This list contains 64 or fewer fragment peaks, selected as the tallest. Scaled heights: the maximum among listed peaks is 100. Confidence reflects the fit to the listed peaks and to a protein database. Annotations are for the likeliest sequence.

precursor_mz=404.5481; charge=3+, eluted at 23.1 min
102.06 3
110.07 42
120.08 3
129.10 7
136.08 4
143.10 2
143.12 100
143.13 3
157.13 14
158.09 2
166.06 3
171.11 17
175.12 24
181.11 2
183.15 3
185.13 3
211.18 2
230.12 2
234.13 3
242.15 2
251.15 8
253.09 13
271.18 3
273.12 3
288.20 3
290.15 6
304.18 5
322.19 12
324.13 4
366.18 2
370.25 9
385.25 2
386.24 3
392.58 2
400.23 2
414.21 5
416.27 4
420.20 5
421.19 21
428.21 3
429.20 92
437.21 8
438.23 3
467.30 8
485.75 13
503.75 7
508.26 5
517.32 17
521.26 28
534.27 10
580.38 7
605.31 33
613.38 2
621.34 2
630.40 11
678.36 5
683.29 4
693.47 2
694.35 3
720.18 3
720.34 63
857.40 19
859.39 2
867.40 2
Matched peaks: 175.12 -> y1 +R, 290.15 -> y2 +D, 421.19 -> y3 +M, 534.27 -> y4 +L, 605.31 -> y5 +A, 720.34 -> y6 +D, 857.40 -> y7 +H, 429.20 -> y7++, 485.75 -> y8++ +L, 521.26 -> y9++ +A, 171.11 -> b2 +GL, 242.15 -> b3 +A, 678.36 -> b7, 158.09 -> y1-NH3, 273.12 -> y2-NH3, 420.20 -> y7-H2O++, 143.12 -> a2, 157.13 -> internal LA-CO, 185.13 -> internal LA, 251.15 -> internal LH, 253.09 -> internal HD, 322.19 -> internal ALH, 324.13 -> internal HDA, 366.18 -> internal LHD, 110.07 -> imm. H
Suggested sequence: GLALHDALMDR (99%)
Elemental formula: C51H86N16O16S
Error: +7.9 ppm
Share of listed intensity explained: 77%
Cleavages seen: 9 of 10
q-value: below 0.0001
Residues the ladder does not order: G1-L2
Probable second peptide in the scan: KLQPLLTQLR, 3+, precursor 403.93. Ions: 288.20 -> y2, 370.25 -> b3, 416.27 -> y3, 467.30 -> b4, 517.32 -> y4, 580.38 -> b5, 630.40 -> y5, 693.47 -> b6

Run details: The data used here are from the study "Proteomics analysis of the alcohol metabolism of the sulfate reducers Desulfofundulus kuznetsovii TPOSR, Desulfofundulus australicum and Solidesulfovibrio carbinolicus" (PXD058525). Sample conditions: material: cells; genotype: wild type; treatment: electron donor: ethanol; dose: 20 mM; medium: sulfate basal medium with cobalt and vitamin B12; time: mid-exponential phase. The proteins underwent trypsin digestion. The instrument in this experiment was Orbitrap Exploris 480; ions were fragmented by HCD.